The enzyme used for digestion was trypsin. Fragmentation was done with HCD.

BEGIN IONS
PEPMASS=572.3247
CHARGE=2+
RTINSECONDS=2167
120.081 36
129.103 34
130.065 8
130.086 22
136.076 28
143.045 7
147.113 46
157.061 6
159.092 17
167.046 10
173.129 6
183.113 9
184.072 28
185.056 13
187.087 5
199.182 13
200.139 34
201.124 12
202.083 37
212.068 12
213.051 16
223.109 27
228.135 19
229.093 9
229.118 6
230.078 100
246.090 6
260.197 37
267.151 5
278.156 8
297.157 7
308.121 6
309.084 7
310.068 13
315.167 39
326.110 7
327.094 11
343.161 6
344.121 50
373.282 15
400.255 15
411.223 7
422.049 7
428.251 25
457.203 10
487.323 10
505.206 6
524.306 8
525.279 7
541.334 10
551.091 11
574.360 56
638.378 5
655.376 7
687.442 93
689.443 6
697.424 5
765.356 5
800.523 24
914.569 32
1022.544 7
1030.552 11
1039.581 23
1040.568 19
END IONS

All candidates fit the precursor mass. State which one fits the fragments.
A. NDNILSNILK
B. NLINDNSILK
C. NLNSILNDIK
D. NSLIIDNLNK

Answer: A

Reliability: 0.99
Assignments: 230.078 [b2] | 687.442 [y6] | 574.360 [y5] | 344.121 [b3] | 147.113 [y1] | 315.167 [int(LSN)] | 202.083 [a2] | 260.197 [y2] | 129.103 [y1-H2O] | 200.139 [int(NI-CO)] | 914.569 [y8] | 428.251 [int(NILS)] | 800.523 [y7] | 130.086 [y1-NH3] | 228.135 [int(NI)] | 213.051 [b2-NH3] | 373.282 [y3] | 201.124 [int(LS)] | 212.068 [b2-H2O] | 327.094 [b3-NH3] | 457.203 [b4] | 487.323 [y4] | 183.113 [int(LS-H2O)] | 297.157 [int(LSN-H2O)] | 326.110 [b3-H2O] | 173.129 [int(LS-CO)] | 343.161 [int(DNI)]